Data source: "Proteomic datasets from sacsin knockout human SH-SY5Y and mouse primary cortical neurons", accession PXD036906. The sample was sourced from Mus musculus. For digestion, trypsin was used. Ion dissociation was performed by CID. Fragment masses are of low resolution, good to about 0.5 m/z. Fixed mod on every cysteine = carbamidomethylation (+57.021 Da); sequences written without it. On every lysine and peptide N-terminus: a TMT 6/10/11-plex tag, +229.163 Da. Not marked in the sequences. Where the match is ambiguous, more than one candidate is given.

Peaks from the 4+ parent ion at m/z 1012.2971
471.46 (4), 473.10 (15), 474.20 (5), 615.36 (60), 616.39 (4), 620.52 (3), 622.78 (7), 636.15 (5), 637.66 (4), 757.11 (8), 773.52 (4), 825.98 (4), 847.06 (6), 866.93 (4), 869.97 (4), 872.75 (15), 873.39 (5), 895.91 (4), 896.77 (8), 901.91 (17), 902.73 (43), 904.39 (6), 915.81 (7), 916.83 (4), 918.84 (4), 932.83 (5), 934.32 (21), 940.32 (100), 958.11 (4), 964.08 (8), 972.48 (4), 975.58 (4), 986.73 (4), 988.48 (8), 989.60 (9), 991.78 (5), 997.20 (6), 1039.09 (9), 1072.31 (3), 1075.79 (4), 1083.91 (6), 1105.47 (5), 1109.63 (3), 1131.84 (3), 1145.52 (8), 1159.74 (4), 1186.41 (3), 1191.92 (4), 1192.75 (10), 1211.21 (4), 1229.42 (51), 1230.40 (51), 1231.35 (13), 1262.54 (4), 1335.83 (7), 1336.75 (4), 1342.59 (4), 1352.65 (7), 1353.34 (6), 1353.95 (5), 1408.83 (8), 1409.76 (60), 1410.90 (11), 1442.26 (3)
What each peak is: 473.10 (y2), 615.36 (y9++), 1335.83 (y24++), 989.60 (b17++), 1039.09 (b18++), 1145.52 (b20++), 902.73 (y6-H2O), 1229.42 (b22-H2O++ or y9), 474.20 (y2 isotope)
Possible sequences:
* VIQAQTAYSANPASQAFVLVDASAALPPDGNLYPK | tentative
Measured neutral mass: 4045.159 Da